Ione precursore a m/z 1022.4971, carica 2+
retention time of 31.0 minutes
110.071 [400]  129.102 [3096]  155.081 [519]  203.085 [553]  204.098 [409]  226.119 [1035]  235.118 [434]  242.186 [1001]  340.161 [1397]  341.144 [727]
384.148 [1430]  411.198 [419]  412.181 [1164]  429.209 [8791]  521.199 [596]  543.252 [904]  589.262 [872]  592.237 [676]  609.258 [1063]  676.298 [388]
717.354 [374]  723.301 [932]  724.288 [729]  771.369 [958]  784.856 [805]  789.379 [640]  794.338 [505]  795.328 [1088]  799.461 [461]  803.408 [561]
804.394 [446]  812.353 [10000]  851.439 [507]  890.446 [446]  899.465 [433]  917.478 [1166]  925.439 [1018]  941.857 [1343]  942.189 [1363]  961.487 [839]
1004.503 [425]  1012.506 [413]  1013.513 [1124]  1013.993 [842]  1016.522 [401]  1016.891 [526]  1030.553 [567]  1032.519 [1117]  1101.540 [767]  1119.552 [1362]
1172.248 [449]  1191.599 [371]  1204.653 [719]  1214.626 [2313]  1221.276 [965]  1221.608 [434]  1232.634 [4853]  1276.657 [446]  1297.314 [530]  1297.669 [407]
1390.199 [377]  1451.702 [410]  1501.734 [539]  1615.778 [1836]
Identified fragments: 155.081 int PG | 203.085 b2 | 204.098 y2 | 226.119 int PGA | 242.186 int LK | 340.161 int NPGA | 384.148 int PGDN | 412.181 y5-17 | 429.209 y5 | 543.252 y6 | 589.262 int PDFSAA | 794.338 y9-18 | 795.328 y9-17 | 803.408 b7 | 812.353 y9 | 890.446 b8 | 925.439 y10 | 961.487 b9 | 1032.519 b10 | 1101.540 b11-18 | 1119.552 b11 | 1214.626 b12-18 | 1232.634 b12 | 1501.734 b15 | 1615.778 b16
Sequence: AMLKPDFSAASLPGDNPGANA, secure, 99%
Mods: none; Elemental formula: C88H138N24O30S; Precursor mass error: +3.2 ppm; Intensity explained: 62%; Cleavages seen: 10 of 20; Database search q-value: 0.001; Protein match: Redoxin domain protein (Amuc_0260, B2UMF4); Measured neutral mass: 2042.980 Da; Cleavage: one end was not made by the enzyme; Residues the ladder does not order: A1-M2, L3-F7, P13-D15, P17-A19, N20-A21

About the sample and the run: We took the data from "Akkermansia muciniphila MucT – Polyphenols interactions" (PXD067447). Sample species: Akkermansia muciniphila ATCC BAA-835. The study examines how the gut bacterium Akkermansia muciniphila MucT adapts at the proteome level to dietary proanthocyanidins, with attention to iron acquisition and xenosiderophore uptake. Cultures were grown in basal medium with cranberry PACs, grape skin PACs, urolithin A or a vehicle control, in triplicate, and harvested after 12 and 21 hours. Conditions of this sample: strain: MucT (ATCC BAA-835); material: cells; medium: basal medium; treatment: vehicle control; time: 12 h. The enzyme used for digestion was trypsin. Which instrument and fragmentation? Orbitrap Exploris 480 and HCD.